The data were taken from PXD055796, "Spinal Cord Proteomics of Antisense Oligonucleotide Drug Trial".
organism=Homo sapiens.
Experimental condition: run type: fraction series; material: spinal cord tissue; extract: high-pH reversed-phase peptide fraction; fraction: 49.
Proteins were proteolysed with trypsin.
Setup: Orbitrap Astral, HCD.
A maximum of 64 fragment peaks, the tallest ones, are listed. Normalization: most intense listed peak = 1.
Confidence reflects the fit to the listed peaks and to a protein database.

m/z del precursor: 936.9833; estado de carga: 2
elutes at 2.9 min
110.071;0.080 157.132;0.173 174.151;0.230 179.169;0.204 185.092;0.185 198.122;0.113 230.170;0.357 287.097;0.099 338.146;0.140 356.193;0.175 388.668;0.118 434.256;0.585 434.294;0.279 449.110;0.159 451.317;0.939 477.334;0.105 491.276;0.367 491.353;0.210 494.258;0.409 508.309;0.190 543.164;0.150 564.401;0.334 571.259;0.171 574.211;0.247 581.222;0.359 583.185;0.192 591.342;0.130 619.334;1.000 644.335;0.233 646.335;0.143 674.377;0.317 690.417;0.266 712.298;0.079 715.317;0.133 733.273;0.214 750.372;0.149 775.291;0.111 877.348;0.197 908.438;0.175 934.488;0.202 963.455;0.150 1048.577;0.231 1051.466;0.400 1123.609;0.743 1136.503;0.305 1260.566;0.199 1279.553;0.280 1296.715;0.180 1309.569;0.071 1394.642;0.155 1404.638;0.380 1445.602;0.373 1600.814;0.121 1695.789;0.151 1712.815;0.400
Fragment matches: [(451.317, "y1 +K[TMTpro]"), (564.401, "y2 +I"), (434.256, "b1 +[TMTpro]-E"), (491.276, "b2 +G"), (619.334, "b3 +Q"), (750.372, "b4 +M"), (1051.466, "b7 +GED"), (1309.569, "b10 +GNS"), (434.294, "y1-NH3"), (1404.638, "b11-H2O"), (591.342, "a3"), (287.097, "internal DGN")]
Best candidate: [TMTpro]-EGQMGEDGNSIK[TMTpro] (0.99)
Chemical formula: C65[13C]14H131N17[15N]4O28S
Monoisotopic mass: 1871.9544 Da
Mass error: -1.3 ppm
Taxon: Homo sapiens
Observed mass: 1871.952 Da
Peptide ends: one end was not made by the enzyme